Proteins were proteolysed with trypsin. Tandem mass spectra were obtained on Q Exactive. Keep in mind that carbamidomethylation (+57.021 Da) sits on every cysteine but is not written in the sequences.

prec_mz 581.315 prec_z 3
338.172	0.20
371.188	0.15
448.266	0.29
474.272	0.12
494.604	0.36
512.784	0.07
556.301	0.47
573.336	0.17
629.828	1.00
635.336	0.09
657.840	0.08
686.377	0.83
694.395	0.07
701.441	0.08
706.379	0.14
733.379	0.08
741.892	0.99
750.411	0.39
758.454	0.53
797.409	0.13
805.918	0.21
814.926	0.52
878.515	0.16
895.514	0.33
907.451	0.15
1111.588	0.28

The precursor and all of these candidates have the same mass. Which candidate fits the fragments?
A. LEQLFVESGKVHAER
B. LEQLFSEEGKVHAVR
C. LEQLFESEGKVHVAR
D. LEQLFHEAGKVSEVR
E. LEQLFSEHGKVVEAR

It's E: LEQLFSEHGKVVEAR. Matches (b and y ions) = 7 for A, 10 for B, 9 for C, 7 for D and 14 for E.

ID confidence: 0.99
Fragment matches: b3 371.188, y8++ 448.266, y4 474.272, y9++ 512.784, y10++ 556.301, y5 573.336, y11++ 629.828, y12++ 686.377, y6 701.441, y13-NH3++ 741.892, y13++ 750.411, y7 758.454, y14-H2O++ 805.918, y14++ 814.926, y8 895.514, y10 1111.588